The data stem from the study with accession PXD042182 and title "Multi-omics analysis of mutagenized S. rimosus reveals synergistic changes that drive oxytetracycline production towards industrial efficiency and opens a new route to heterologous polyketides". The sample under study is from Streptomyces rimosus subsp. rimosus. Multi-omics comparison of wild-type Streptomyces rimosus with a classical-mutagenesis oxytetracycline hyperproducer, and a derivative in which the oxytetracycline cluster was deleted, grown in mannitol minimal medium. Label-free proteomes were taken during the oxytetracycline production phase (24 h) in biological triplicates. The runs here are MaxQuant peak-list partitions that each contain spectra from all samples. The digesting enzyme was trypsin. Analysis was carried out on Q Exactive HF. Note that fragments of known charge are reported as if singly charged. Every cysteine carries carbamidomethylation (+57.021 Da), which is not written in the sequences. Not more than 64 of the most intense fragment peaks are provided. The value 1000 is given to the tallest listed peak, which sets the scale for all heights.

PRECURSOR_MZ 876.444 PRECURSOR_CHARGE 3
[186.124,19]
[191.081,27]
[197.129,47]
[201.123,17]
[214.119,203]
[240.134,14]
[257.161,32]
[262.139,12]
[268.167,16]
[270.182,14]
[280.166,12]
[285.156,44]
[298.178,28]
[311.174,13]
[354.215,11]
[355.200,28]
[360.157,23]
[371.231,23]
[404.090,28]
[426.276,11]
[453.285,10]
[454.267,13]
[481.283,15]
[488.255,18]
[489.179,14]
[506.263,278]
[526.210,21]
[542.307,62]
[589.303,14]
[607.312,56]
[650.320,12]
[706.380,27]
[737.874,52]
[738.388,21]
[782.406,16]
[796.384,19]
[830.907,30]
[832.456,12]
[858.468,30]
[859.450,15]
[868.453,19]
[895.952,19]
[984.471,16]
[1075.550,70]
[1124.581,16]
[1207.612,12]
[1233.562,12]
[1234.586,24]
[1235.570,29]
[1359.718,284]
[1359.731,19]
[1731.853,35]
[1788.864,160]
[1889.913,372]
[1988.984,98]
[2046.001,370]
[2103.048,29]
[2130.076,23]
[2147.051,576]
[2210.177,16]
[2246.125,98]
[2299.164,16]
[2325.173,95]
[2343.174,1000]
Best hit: GGVAPVTGVTGAADDQRPTGTGPTAAFR 0.90
Elemental formula: C111H179N35O39
Theoretical neutral mass: 2626.3099 Da
Matched intensity: 79%
Order taken from the database: G1-V3, A13-D14, Q16-R17, P18-R28
What each peak is: 1075.550 -> y11, 1359.718 -> y13, 737.874 -> y14^2, 830.907 -> y16^2, 1731.853 -> y17, 1788.864 -> y18, 1889.913 -> y19, 1988.984 -> y20, 2046.001 -> y21, 2147.051 -> y22, 2246.125 -> y23, 2343.174 -> y24, 1207.612 -> y25^2, 214.119 -> b3, 285.156 -> b4, 481.283 -> b6, 859.450 -> y9-H2O, 2325.173 -> y24-H2O, 186.124 -> a3, 257.161 -> a4, 453.285 -> a6, 197.129 -> int(PV), 201.123 -> int(VT), 268.167 -> int(VAP), 280.166 -> int(PVT-H2O), 298.178 -> int(PVT), 355.200 -> int(PVTG), 454.267 -> int(PVTGV)